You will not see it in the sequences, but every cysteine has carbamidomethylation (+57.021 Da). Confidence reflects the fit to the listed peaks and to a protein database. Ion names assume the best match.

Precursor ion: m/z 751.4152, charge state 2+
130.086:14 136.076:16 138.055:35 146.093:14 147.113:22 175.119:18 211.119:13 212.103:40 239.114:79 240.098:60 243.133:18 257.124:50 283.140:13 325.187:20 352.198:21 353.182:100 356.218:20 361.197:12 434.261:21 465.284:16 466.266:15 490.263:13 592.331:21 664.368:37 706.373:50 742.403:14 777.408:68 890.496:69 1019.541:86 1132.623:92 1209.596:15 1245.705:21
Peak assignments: y1-NH3 at 130.086, y1 at 147.113, b2-H2O at 239.114, b2-NH3 at 240.098, LE internal at 243.133, b2 at 257.124, b3-H2O at 352.198, b3-NH3 at 353.182, ILE internal at 356.218, y4 at 434.261, b4-H2O at 465.284, b4-NH3 at 466.266, y6 at 592.331, y7 at 706.373, prec-H2O++ at 742.403, y8 at 777.408, y9 at 890.496, y10 at 1019.541, y11 at 1132.623, y12 at 1245.705
Ranked matches:
  QQILELANSASTVK [confident, 99%]
Modified residues: none
Calculated monoisotopic mass: 1500.8148 Da
Error: +0.7 ppm
Bonds covered: 9 of 13
From protein: IAA-amino acid hydrolase ILR1-like 4 (KK1_038252, A0A151RD10)
Residues: 41-54
Protein's organism: Cajanus cajan
Residues whose order the peaks leave open: S9-A10, S11-V13

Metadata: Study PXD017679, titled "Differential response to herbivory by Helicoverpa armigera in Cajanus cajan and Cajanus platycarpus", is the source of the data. Species sampled: Cajanus cajan. Recorded for this sample: material: leaf. Enzymatic digestion was performed using trypsin. Mass spectrometer: Q Exactive HF.